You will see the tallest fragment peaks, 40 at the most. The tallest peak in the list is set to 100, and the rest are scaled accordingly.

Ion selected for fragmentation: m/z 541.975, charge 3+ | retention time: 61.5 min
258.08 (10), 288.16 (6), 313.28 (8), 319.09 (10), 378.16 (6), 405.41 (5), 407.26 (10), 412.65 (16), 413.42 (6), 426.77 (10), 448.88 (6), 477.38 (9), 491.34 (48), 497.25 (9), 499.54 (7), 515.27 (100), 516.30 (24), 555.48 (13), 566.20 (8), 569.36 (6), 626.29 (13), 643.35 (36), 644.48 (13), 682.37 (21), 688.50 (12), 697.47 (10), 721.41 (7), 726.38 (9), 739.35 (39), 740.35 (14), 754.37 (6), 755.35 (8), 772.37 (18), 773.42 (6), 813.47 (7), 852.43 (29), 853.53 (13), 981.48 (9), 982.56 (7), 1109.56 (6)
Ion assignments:
mz,ion
258.08,y5++
319.09,b2 or y3
426.77,b7++
491.34,b8++
497.25,y5-H2O
515.27,y5
516.30,y5 iso1
555.48,b9++
569.36,b4
626.29,y6-NH3
643.35,y6
644.48,y6 iso1
682.37,b5
721.41,b6-H2O
726.38,y13-NH3++ or y13-H2O++
739.35,b6 or b13++
754.37,y7-H2O
755.35,y7-NH3
772.37,y7
773.42,y7 iso1
852.43,b7
853.53,b7 iso1
981.48,b8
982.56,b8 iso1
1109.56,b9
Proposed peptide: [+42.0106]-LYHLLGLEQPVTAK
Reliability: 0.75
Measured neutral mass: 1622.903 Da

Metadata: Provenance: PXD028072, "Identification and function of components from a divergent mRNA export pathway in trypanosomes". Biological source: Trypanosoma cruzi Dm28c. The study looks for protein interactors of the mRNA export factors TcSub2 and TceIF4AIII in Trypanosoma cruzi, to find new parts of the trypanosome mRNA maturation and export machinery. Each bait purification is paired with a wild-type control purification. Protease for the digest: trypsin. The data come from LTQ Orbitrap XL ETD. Fragment tolerance: 0.5 m/z.